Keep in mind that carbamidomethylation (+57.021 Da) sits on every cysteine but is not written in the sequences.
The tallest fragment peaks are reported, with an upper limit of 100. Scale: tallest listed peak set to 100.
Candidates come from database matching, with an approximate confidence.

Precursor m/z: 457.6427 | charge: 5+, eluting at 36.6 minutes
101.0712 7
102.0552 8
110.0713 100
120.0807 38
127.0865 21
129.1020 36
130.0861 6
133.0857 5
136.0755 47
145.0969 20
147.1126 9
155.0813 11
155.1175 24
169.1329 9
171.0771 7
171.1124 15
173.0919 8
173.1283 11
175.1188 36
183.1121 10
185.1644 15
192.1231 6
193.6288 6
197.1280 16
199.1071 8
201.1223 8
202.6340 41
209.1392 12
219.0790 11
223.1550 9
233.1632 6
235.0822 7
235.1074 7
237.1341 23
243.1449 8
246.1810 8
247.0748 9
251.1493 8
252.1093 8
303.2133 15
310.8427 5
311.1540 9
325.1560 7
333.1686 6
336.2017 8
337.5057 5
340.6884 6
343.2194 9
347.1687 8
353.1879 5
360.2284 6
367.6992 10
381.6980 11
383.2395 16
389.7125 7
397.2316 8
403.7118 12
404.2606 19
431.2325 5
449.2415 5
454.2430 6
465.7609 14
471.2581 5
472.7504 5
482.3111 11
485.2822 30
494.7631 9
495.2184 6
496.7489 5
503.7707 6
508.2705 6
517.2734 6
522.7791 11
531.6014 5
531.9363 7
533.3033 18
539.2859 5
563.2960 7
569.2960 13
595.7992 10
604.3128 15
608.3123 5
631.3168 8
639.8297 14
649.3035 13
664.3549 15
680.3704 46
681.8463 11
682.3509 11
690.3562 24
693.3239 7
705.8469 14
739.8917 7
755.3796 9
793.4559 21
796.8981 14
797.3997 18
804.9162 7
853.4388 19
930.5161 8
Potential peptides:
1) [+26.0157]-TANKDHLVTAYNHLFETKR [50%]
Measured neutral mass: 2283.177 Da
Fragment assignments: immonium H = 110.0713, immonium Y = 136.0755, y5 = 680.3704, y3++ = 202.6340, immonium F = 120.0807, y1 = 175.1188, y11++ = 690.3562, y6 = 793.4559, internal-TA-CO = 145.0969, y3 = 404.2606, y4 = 533.3033, a2 = 171.1124, y2 = 303.2133, y9++ = 604.3128, y7++ = 465.7609, y10++ = 639.8297, b7++ = 403.7118, y8++ = 522.7791, internal-VT-CO = 173.1283, y11-NH3++ M+1 = 682.3509, y11-NH3++ = 681.8463, internal-TA-H2O = 155.0813, internal-VT-H2O = 183.1121, y9-NH3++ = 595.7992, b9-H2O++ = 494.7631, internal-HL-CO = 223.1550, b6++ = 347.1687, internal-NK = 243.1449, internal-HL = 251.1493, y7 = 930.5161, internal-NH = 252.1093, b2 = 199.1071, y10-NH3++ = 631.3168, internal-TA = 173.0919, immonium E = 102.0552, internal-VT = 201.1223, y6++ = 397.2316, b6 = 693.3239, y12++ = 739.8917, internal-AY = 235.1074, y5++ = 340.6884, y3-H2O++ = 193.6288, b9++ = 503.7707, b10++ = 539.2859, y7+++ = 310.8427

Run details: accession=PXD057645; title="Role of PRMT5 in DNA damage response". Organism: Homo sapiens. Proteins were proteolysed with trypsin. Spectra were recorded on Orbitrap Exploris 240 using HCD fragmentation.